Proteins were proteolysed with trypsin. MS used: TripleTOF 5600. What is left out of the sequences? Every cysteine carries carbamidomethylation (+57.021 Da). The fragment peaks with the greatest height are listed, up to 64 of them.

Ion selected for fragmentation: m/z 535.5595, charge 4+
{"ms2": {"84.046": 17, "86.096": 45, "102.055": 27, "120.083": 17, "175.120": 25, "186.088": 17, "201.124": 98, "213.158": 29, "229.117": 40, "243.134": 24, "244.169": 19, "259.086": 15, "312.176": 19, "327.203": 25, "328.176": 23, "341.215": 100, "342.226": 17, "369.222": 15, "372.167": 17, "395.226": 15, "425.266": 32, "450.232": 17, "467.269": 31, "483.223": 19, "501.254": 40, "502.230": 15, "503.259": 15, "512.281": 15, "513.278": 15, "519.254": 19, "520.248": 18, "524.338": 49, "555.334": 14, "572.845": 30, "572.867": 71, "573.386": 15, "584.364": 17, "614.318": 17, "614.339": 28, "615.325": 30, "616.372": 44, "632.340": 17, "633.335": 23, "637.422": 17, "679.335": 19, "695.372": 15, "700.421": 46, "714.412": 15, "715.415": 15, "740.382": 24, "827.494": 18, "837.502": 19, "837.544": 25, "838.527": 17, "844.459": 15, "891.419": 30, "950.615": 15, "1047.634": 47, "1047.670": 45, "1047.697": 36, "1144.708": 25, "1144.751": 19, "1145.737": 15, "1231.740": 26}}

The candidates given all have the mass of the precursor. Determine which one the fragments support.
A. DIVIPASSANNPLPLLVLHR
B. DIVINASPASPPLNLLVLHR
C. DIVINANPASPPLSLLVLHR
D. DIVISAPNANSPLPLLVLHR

C. How many b and y ions does each candidate match? 6 for A, 6 for B, 15 for C and 8 for D.

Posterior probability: 0.99
Peak annotations:
  86.096 imm L/I
  175.120 y1
  201.124 a2
  229.117 b2
  312.176 y2
  327.203 internal VIN
  425.266 y3
  450.232 internal PASPP
  524.338 y4
  572.867 y10^2+
  616.372 y11^2+
  637.422 y5
  700.421 y13^2+
  740.382 b7
  837.544 y7
  950.615 y8
  1047.670 y9
  1144.708 y10
  1231.740 y11